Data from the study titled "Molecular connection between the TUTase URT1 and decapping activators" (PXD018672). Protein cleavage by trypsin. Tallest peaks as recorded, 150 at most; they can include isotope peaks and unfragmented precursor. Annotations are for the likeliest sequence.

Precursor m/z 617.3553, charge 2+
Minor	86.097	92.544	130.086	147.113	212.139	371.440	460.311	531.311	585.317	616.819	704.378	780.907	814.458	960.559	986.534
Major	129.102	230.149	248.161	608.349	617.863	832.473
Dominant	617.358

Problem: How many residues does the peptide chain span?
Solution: Peptide length = 11 residues.

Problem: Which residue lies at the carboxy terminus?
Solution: K = lysine.

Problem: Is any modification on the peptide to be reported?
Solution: No, there is none to report.

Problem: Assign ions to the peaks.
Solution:
Imm-L/I: 86.097
y1-H2O: 129.102
y1-NH3: 130.086
y1: 147.113
y2-H2O: 230.149
y2: 248.161
y4: 460.311
y9^2+: 531.311
p-H2O^2+: 608.349
y6: 704.378
y7-H2O: 814.458
y7: 832.473
y8: 960.559
b9: 986.534

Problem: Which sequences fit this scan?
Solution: ATTKKEDIVTK
Confidence in the match: firm

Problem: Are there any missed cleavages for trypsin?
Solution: 2 found, after K4 and K5.

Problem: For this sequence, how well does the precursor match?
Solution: The calculated m/z equals 617.3561; accordingly, the error equals -1.3 ppm.

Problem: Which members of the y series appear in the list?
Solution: y1, y2, y4, y6, y7, y8 and y9.